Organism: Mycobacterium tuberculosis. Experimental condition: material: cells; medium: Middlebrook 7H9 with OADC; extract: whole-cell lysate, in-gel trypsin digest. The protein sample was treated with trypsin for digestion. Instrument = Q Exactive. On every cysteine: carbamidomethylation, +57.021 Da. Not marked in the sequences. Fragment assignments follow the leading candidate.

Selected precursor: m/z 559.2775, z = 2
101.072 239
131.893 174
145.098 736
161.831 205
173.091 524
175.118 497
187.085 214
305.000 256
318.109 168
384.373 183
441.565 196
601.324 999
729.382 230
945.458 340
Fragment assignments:
175.118: y1
601.324: y5
729.382: y6
945.458: y8
173.091: b2
145.098: a2
Peptide matches:
1) TATDQPESLR - strong, 90%
Mods: none
Chemical formula: C45H76N14O19
Error: -0.6 ppm
Matched intensity: 67%
Measured neutral mass: 1116.540 Da